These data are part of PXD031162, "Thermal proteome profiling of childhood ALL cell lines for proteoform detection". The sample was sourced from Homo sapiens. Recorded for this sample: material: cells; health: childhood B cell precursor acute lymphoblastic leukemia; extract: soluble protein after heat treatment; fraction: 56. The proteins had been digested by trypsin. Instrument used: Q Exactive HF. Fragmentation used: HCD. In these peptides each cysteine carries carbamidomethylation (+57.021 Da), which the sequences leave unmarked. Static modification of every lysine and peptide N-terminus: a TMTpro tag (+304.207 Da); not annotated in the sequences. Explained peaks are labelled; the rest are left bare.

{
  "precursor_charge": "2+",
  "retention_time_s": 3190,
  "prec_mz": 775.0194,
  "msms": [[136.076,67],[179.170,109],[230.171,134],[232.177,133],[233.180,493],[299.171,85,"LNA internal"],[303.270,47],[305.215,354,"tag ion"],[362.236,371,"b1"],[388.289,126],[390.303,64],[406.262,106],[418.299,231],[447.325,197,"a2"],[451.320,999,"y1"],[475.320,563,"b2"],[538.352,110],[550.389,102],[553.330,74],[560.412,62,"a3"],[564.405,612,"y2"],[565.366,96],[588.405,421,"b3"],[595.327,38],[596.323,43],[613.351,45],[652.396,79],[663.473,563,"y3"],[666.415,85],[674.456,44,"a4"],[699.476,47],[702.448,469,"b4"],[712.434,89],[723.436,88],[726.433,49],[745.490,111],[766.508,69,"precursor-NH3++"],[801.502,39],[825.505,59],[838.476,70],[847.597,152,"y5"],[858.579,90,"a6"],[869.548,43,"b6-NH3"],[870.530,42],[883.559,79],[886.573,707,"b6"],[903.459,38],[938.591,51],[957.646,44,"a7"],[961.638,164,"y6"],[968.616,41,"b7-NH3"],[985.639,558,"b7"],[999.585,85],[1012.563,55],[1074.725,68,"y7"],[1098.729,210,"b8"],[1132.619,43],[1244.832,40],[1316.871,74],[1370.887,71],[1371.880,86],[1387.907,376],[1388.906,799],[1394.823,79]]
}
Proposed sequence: GLLNAIVIK
Confidence in the match: 99%
Modified residues: only the fixed ones | Theoretical neutral mass: 1548.0260 Da | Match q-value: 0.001 | Residues the ladder does not order: A5-I6
Likely interfering peptide: TFLGYLVK [z=2] - y2 550.389, b2 553.330, b3 666.415, b4 723.436, y5 883.559, b6 999.585